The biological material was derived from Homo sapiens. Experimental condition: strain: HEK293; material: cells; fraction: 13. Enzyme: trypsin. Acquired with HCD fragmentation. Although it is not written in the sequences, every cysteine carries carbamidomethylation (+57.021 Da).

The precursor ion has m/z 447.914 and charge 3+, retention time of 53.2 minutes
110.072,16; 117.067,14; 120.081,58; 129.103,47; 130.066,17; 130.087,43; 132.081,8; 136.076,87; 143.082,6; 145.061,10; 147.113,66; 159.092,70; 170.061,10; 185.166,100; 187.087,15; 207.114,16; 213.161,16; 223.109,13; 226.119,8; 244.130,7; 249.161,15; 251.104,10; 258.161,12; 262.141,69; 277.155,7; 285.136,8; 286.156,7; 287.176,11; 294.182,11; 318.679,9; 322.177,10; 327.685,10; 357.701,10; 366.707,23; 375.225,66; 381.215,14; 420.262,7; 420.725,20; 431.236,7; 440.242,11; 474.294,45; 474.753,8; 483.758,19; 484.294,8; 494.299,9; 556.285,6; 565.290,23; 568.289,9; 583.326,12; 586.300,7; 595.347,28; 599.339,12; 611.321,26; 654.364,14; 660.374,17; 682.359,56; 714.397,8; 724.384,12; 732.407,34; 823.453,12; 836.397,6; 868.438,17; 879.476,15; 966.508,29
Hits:
1. VIYSFHTLSFK (0.99)
Modified residues: none | Monoisotopic mass: 1340.7129 Da | Share of listed intensity explained: 52% | Protein match: Telomere-associated protein RIF1 (RIF1, Q5UIP0) | Position in protein: 810-820 | Species: Homo sapiens | Stretches of unproven order: V1-I2
Ions assigned: 147.113 [y1 +K], 294.182 [y2 +F], 381.215 [y3 +S], 494.299 [y4 +L], 595.347 [y5 +T], 732.407 [y6 +H], 366.707 [y6++], 879.476 [y7 +F], 440.242 [y7++], 966.508 [y8 +S], 483.758 [y8++], 565.290 [y9++ +Y], 213.161 [b2 +VI], 129.103 [y1-H2O], 130.087 [y1-NH3], 277.155 [y2-NH3], 714.397 [y6-H2O], 357.701 [y6-H2O++], 431.236 [y7-H2O++], 474.753 [y8-H2O++], 556.285 [y9-H2O++], 185.166 [a2], 223.109 [YS-CO internal], 251.104 [YS internal], 285.136 [FH internal], 110.072 [H immonium], 120.081 [F immonium], 136.076 [Y immonium]